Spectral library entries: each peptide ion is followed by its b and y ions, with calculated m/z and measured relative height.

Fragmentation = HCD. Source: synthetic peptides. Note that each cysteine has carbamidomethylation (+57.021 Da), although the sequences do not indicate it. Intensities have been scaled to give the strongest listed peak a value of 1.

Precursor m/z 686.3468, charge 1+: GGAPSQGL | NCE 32
[
132.102 0.04 <y1>
186.087 0.04 <b3>
283.140 0.06 <b4>
317.182 0.15 <y3>
370.172 0.12 <b5>
404.214 0.07 <y4>
498.231 0.11 <b6>
501.267 1.00 <y5>
555.252 0.04 <b7>
572.304 0.09 <y6>
]

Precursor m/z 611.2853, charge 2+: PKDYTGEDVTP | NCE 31
[
116.071 1.00 <y1>
217.118 0.40 <y2>
226.155 0.09 <b2>
341.182 0.05 <b3>
453.696 0.24 <b8^2>
503.230 0.09 <b9^2>
553.754 0.09 <b10^2>
605.293 0.06 <b5>
791.357 0.08 <b7>
906.384 0.21 <b8>
1005.452 0.36 <b9>
1106.500 0.47 <b10>
]

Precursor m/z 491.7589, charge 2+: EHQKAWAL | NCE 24
[
132.102 0.37 <y1>
203.139 0.61 <y2>
267.109 0.73 <b2>
389.218 0.11 <y3>
390.693 0.24 <b6^2>
395.167 0.14 <b3>
426.212 1.00 <b7^2>
427.238 0.57 <y7^2>
460.255 0.09 <y4>
523.262 0.03 <b4>
588.350 0.31 <y5>
594.299 0.14 <b5>
716.409 0.95 <y6>
780.379 0.35 <b6>
851.416 0.25 <b7>
]

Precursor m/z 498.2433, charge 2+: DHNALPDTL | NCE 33
[
132.102 0.37 <y1>
233.150 0.36 <y2>
253.093 0.14 <b2>
324.659 0.01 <b6^2>
348.177 0.02 <y3>
367.136 0.30 <b3>
432.696 0.03 <b8^2>
438.173 1.00 <b4>
445.229 0.22 <y4>
551.257 0.94 <b5>
558.313 0.01 <y5>
648.310 0.04 <b6>
763.337 0.14 <b7>
864.385 0.06 <b8>
]

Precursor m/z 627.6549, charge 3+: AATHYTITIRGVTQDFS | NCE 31
[
106.050 0.20 <y1>
143.081 0.04 <b2>
244.129 0.04 <b3>
253.118 0.18 <y2>
381.188 0.20 <b4>
544.251 0.17 <b5>
564.812 0.08 <b10^2>
593.322 0.08 <b11^2>
642.857 0.24 <b12^2>
645.299 0.10 <b6>
693.380 0.27 <b13^2>
757.410 0.12 <b14^2>
814.923 1.00 <b15^2>
859.431 0.03 <b8>
888.457 0.04 <b16^2>
1284.706 0.01 <b12>
1385.754 0.01 <b13>
]